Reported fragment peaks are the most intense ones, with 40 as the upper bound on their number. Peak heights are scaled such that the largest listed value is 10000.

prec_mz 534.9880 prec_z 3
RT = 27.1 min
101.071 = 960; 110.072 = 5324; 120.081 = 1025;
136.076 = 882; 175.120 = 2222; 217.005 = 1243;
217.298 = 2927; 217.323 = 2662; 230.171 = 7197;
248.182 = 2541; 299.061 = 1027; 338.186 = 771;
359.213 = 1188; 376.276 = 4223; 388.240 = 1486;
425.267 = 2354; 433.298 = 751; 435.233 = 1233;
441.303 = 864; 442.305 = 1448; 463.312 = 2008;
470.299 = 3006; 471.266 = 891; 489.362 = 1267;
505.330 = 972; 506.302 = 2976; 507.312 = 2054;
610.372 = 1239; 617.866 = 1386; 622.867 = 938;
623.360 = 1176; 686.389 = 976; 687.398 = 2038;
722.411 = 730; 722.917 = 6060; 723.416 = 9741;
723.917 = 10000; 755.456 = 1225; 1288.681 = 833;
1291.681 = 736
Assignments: [(376.276, "y1 +K[TMT6plex]"), (463.312, "y2 +S"), (610.372, "y3 +F"), (622.867, "y6++ +NK[TMT6plex]Y"), (359.213, "b1 +[TMT6plex]-E"), (120.081, "imm(F)"), (136.076, "imm(Y)"), (230.171, "whole tag")]
Proposed sequence: [TMT6plex]-ENK[TMT6plex]YFSK[TMT6plex]
P(correct): 0.90
PTMs: a TMT 6/10/11-plex tag on the N-terminus, a TMT 6/10/11-plex tag on K3 and a TMT 6/10/11-plex tag on K7
Elemental formula: C66[13C]12H122N13[15N]3O19
Calculated monoisotopic mass: 1601.9386 Da
Precursor error: +2.2 ppm
Share of listed intensity explained: 20%
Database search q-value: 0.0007
Protein: Glycoprotein hormones alpha chain (Cga, P11962)
Taxon: Rattus norvegicus
Measured neutral mass: 1601.942 Da
Order not shown by the fragments: N2-Y4

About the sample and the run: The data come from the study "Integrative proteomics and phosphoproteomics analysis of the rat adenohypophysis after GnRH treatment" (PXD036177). Organism: Rattus norvegicus. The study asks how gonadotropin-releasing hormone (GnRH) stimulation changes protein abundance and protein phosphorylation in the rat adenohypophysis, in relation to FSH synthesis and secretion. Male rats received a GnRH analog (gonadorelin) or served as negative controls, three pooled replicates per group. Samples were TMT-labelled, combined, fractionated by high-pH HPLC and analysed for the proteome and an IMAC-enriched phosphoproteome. Sample conditions: material: adenohypophysis; multiplexed conditions: negative control and GnRH (gonadorelin) treated. Peptides were generated by digestion with trypsin. The instrument in this experiment was Q Exactive HF; ions were fragmented by HCD.